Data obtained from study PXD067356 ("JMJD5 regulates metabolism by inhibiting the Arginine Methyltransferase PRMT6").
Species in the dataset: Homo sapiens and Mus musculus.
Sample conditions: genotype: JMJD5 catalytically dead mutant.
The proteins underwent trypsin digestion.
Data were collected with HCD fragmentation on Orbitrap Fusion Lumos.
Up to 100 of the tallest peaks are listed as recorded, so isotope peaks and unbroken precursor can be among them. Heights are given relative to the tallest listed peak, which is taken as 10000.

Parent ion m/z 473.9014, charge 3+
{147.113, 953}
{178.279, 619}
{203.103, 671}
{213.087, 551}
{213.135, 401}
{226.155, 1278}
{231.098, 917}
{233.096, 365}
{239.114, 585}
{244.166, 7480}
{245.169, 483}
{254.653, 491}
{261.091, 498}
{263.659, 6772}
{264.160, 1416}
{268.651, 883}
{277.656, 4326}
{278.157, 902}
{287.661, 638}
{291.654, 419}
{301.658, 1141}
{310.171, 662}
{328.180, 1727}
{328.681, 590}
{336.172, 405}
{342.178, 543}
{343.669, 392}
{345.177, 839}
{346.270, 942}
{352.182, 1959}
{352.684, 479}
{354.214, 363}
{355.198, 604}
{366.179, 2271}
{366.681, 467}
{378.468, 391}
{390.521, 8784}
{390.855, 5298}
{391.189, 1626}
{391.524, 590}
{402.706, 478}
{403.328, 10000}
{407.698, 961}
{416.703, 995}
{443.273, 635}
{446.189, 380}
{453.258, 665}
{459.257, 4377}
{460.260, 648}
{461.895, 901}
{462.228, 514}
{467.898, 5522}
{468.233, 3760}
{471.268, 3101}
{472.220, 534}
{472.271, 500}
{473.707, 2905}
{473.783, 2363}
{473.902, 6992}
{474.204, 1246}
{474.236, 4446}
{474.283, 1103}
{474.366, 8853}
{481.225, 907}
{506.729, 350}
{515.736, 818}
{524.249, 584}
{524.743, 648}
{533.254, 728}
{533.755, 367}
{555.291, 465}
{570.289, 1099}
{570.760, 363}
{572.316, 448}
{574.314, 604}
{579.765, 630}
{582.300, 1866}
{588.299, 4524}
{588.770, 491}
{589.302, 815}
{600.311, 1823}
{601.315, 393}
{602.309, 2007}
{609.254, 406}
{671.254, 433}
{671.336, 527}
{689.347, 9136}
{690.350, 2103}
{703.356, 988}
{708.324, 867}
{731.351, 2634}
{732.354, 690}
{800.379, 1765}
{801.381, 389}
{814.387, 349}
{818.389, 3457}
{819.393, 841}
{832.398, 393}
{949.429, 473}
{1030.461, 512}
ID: RKGEMETESQPK
Confidence: 99%
Modifications: none
Precursor mass error: -0.0 ppm
Intensity explained: 53%
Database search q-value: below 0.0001
Measured neutral mass: 1418.682 Da
Residues whose order the peaks leave open: R1-E4
What each peak is:
147.113 y1
244.166 y2
459.257 y4
588.299 y5
689.347 y6
345.177 y6^2+
818.389 y7
949.429 y8
471.268 b4
602.309 b5
301.658 b5^2+
731.351 b6
366.179 b6^2+
832.398 b7
416.703 b7^2+
481.225 b8^2+
524.743 b9^2+
588.770 b10^2+
226.155 y2-18
354.214 y3-18
355.198 y3-17
570.289 y5-18
671.336 y6-18
336.172 y6-18^2+
800.379 y7-18
453.258 b4-18
814.387 b7-18
407.698 b7-18^2+
472.220 b8-18^2+
1030.461 b9-18
515.736 b9-18^2+
579.765 b10-18^2+
443.273 a4
574.314 a5
703.356 a6
467.898 precursor-18^3+
473.902 precursor^3+
203.103 int(ET-28)
213.087 int(ET-18)
231.098 int(ET)
233.096 int(EM-28)
261.091 int(EM)
446.189 int(TESQ)
245.169 y2 13C
366.681 b6^2+ 13C
460.260 y4 13C
468.233 precursor-18^3+ 13C
472.271 b4 13C
474.236 precursor^3+ 13C
589.302 y5 13C
690.350 y6 13C
732.354 b6 13C
801.381 y7-18 13C
819.393 y7 13C